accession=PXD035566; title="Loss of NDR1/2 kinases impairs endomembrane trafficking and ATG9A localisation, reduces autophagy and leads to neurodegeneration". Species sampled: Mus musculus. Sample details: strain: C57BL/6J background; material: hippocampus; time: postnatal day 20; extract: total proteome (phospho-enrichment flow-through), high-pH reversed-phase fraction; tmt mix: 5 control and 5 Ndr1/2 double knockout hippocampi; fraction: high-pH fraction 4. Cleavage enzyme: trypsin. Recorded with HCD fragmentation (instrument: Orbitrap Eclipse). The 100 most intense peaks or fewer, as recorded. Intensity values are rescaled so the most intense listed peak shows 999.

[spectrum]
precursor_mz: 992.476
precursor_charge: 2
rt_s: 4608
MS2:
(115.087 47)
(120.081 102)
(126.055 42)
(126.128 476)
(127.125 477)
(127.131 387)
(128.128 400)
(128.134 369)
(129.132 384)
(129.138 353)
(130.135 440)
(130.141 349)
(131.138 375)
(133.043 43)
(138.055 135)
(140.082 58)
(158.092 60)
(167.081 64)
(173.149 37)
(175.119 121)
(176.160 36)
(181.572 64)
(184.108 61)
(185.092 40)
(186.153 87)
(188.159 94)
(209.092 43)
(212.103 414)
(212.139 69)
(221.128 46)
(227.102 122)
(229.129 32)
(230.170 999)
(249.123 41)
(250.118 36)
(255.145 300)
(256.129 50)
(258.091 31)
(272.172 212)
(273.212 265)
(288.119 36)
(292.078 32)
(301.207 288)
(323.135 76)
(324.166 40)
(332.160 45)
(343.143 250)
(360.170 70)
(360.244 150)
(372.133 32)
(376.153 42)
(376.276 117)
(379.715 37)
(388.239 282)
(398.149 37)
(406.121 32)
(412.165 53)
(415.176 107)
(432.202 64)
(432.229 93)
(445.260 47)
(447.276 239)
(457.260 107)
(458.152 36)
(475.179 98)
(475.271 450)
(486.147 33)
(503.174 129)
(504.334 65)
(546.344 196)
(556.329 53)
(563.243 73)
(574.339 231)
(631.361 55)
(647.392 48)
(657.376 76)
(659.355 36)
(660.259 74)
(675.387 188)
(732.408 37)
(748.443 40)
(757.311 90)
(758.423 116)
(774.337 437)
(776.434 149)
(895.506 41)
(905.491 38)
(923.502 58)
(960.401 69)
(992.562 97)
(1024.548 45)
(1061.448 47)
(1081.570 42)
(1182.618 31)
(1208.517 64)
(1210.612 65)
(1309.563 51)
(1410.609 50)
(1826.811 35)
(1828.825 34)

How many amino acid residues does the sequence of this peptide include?
Residues: 16.

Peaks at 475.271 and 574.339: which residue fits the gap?
The observed gap, 99.068, agrees with the residue mass of valine (V), 99.068.

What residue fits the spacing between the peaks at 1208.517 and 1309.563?
Taking the difference yields 101.046, in agreement with threonine (T), residue mass 101.048.

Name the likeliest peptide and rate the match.
[TMT6plex]-ASSVTTFTGEPNMC[Carbamidomethyl]PR [99%]

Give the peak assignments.
175.119,y1+
272.172,y2+
432.202,y3+
563.243,y4+
774.337,y6+
960.401,y8+
1061.448,y9+
1208.517,y10+
1309.563,y11+
1410.609,y12+
301.207,b1+
388.239,b2+
475.271,b3+
574.339,b4+
675.387,b5+
776.434,b6+
923.502,b7+
1024.548,b8+
1081.570,b9+
1210.612,b10+
158.092,y1-NH3+
255.145,y2-NH3+
415.176,y3-NH3+
660.259,y5-NH3+
757.311,y6-NH3+
457.260,b3-H2O+
556.329,b4-H2O+
657.376,b5-H2O+
758.423,b6-H2O+
905.491,b7-H2O+
273.212,a1+
360.244,a2+
447.276,a3+
546.344,a4+
647.392,a5+
748.443,a6+
895.506,a7+
1182.618,a10+
184.108,int(PN-CO)
209.092,int(EP-H2O)
212.103,int(PN)
221.128,int(TF-CO)
227.102,int(EP)
249.123,int(TF)
258.091,int(C[Carbamidomethyl]P)
288.119,int(TGE)
292.078,int(MC[Carbamidomethyl])
343.143,int(PNM)
406.121,int(NMC[Carbamidomethyl])
503.174,int(PNMC[Carbamidomethyl])
120.081,Imm-F
133.043,Imm-C(cam)
230.170,cleaved tag
126.128,reporter
127.125,reporter
127.131,reporter
128.128,reporter
128.134,reporter
129.132,reporter
129.138,reporter
130.135,reporter
130.141,reporter
131.138,reporter

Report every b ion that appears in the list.
b1, b2, b3, b4, b5, b6, b7, b8, b9 and b10.

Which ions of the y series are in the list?
y1, y2, y3, y4, y6, y8, y9, y10, y11 and y12.

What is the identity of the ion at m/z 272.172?
m/z 272.172 is assigned as y2+, that is, the last 2 residues (PR), charge 1+.

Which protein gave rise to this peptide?
Cysteine-rich protein 2 (Crip2, Q9DCT8), residues 113 to 128.